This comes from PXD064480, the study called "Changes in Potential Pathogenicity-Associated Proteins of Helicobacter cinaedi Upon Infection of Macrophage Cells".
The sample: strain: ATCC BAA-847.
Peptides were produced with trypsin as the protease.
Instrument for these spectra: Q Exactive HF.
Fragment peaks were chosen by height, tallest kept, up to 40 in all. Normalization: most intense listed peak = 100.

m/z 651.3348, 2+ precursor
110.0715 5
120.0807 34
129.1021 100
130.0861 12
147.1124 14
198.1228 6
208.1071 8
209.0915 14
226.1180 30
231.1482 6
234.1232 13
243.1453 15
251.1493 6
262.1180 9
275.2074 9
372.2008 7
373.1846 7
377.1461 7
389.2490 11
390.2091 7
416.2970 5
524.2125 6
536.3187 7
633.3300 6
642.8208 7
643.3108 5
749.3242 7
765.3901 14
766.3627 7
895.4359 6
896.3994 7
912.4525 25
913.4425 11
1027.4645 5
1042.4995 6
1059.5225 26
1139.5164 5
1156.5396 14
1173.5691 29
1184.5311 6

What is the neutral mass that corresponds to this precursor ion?
It is 1300.655 Da, since (m/z − 1.00728) × 2 gives that value.

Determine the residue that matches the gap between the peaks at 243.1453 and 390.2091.
The spacing comes out at 147.0638. That corresponds to phenylalanine (F), residue mass 147.0684.

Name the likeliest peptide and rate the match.
KNFFDNFNKK - very high, 99%

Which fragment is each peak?
y1 at 147.1124, y2 at 275.2074, y3 at 389.2490, y4 at 536.3187, y6 at 765.3901, y7 at 912.4525, y8 at 1059.5225, y9 at 1173.5691, b2 at 243.1453, b3 at 390.2091, b6 at 766.3627, b8 at 1027.4645, y1-H2O at 129.1021, y1-NH3 at 130.0861, y5-NH3 at 633.3300, y7-NH3 at 895.4359, y8-NH3 at 1042.4995, y9-NH3 at 1156.5396, b2-NH3 at 226.1180, b3-H2O at 372.2008, b3-NH3 at 373.1846, b6-NH3 at 749.3242, b7-NH3 at 896.3994, precursor-NH3++ at 642.8208, internal NF-CO at 234.1232, internal NF at 262.1180, internal FDN at 377.1461, internal NFFD at 524.2125, imm F at 120.0807